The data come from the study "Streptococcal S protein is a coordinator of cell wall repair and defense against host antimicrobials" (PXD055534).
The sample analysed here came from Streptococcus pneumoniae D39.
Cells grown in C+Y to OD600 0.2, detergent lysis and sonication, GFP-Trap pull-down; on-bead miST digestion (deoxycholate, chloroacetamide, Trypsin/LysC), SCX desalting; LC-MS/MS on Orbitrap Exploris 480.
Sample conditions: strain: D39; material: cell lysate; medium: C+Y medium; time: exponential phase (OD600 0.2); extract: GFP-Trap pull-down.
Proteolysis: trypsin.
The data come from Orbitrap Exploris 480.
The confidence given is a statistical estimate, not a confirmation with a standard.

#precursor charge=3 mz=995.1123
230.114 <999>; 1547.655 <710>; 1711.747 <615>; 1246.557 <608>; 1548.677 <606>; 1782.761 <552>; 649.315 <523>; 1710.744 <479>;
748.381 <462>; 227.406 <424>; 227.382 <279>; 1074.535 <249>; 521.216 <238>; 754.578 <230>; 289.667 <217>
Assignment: TQTSAEVQTNAAAYWDGDYYVKDDGSK, 90%
Theoretical neutral mass: 2982.3155 Da
Precursor mass error: -0.2 ppm
Intensity explained: 64%
Backbone bonds with an ion: 7 of 26
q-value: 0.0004
Protein match: 1,4-beta-N-acetylmuramidase, putative (lytC, A0A0H2ZNC0)
Location: 50-76
Measured neutral mass: 2982.315 Da
Labelled peaks: b2+ (230.114), y5+ (521.216), y6+ (649.315), y7+ (748.381), y11+ (1246.557), y13+ (1547.655), y14+ (1710.744), y14+ iso1 (1711.747)